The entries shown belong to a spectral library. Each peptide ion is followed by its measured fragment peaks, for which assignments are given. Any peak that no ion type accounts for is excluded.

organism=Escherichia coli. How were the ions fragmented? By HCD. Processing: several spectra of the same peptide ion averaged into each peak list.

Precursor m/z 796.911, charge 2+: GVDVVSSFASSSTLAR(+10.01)
120.081;50.5 = Imm-F
129.102;69.3 = a(2)
157.097;52.3 = b(2)
159.076;8.0 = internal AS
169.097;12.9 = internal VS-H2O
185.127;56.8 = y(1)
187.107;47.5 = internal VS
187.144;7.1 = internal TL-CO
197.128;15.5 = internal TL-H2O
215.138;10.7 = internal TL
256.164;9.2 = y(2)
272.123;100.0 = b(3)
343.197;24.9 = a(4)
371.191;26.2 = b(4)
644.359;10.4 = y(6)
731.389;22.7 = y(7)
802.427;31.9 = y(8)
1222.627;26.5 = y(12)
Confidence: near certain

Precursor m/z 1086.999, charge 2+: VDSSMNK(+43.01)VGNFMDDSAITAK
129.102;9.2 = y(1)-H2O
130.087;7.6 = y(1)-NH3
147.113;13.1 = y(1)
215.103;6.5 = b(2)
218.150;14.2 = y(2)
286.151;6.7 = internal NK(+43.01)
319.198;40.8 = y(3)
371.158;6.3 = b(4)-H2O
385.215;4.8 = internal NK(+43.01)V
432.283;13.2 = y(4)
502.200;5.2 = b(5)-H2O
503.319;7.0 = y(5)
520.211;4.4 = b(5)
590.349;17.8 = y(6)
617.229;9.9 = b(6)-NH3
634.254;5.6 = b(6)
705.375;13.0 = y(7)
788.323;19.7 = b(7)-NH3
820.407;12.4 = y(8)
887.401;4.2 = b(8)-NH3
951.444;18.3 = y(9)
1098.515;18.1 = y(10)
1212.562;11.7 = y(11)
1252.561;5.9 = y(12)-NH3
1269.580;100.0 = y(12)
1368.646;37.7 = y(13)
Confidence: near certain